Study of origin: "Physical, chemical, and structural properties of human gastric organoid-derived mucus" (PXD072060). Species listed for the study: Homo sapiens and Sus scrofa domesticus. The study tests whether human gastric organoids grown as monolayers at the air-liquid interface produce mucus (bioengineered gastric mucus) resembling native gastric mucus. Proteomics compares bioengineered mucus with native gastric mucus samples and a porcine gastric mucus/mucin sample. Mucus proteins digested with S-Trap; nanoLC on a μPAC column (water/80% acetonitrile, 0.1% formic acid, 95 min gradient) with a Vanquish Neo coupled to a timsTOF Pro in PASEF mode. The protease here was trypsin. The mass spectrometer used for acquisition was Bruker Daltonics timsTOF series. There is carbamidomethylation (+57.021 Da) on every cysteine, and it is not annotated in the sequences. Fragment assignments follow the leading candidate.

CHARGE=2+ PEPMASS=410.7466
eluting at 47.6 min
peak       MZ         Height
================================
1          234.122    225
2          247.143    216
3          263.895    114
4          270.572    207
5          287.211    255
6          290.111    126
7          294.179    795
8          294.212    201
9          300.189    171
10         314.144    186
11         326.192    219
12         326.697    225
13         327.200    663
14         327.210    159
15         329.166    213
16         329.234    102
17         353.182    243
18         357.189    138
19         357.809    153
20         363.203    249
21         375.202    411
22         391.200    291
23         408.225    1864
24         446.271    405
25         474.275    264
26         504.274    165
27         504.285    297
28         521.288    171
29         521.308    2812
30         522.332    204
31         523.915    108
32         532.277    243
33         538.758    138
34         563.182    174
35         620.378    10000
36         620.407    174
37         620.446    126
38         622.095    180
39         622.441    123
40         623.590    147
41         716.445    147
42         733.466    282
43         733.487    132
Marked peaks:
y5 620.378
y4 521.308
y3 408.225
y2 294.179
internal VIN 327.200
internal INF 375.202
y4-NH3 504.285
y3-NH3 391.200
y6 733.466
internal VINF 474.275
b3 300.189
y6-NH3 716.445
Possible peptides: {"SLVINFK": "very likely"}
Modifications: none
Chemical formula: C39H65N9O10
Calculated monoisotopic mass: 819.4854 Da
Mass error: -8.3 ppm
Explained intensity: 76%
Backbone bonds with an ion: 5 of 6
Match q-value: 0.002
Stretches of unproven order: F6-K7